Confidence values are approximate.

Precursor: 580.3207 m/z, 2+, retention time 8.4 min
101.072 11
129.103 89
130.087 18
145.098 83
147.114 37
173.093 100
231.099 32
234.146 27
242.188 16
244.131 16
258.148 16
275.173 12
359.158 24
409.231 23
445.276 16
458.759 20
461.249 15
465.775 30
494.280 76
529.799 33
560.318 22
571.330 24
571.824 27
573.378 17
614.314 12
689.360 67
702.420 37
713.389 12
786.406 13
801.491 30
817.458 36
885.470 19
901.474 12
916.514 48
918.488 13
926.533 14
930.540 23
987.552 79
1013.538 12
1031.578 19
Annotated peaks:
173.09,b2
129.10,y1-H2O
145.10,a2
987.55,y9
494.28,y9^2
916.51,y8
147.11,y1
702.42,y6
529.80,y10^2
801.49,y7
359.16,b4
458.76,y8^2
885.47,b9
130.09,y1-NH3
573.38,y5
445.28,y4
244.13,b3
258.15,y2-NH3
786.41,b8
1013.54,b10
275.17,y2
101.07,Imm-Q
First choice: TAADVEKAVQK
P(correct): 99%
Modified residues: none
Elemental formula: C49H86N14O18
Theoretical neutral mass: 1158.6245 Da
Precursor mass error: +2.1 ppm
Matched intensity: 65%
Bond coverage: 10 of 10
Taxon: Acididesulfobacillus acetoxydans
Another precursor seems to contribute: TELKEVTGQR, 2+, precursor 580.82. Ions: b2 231.10, y4 461.25, y5 560.32, y6 689.36, y7 817.46, y8 930.54

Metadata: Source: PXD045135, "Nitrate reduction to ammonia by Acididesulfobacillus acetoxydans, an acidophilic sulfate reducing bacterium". The specimen is from Acididesulfobacillus acetoxydans. Sample details: strain: DSM 29876; material: cells; medium: anoxic basal medium with glycerol and yeast extract; time: mid-exponential phase; treatment: nitrate as electron acceptor (20 mM nitrate). The digest was prepared with trypsin. Fragment spectra were generated by HCD and measured on Orbitrap Exploris 480.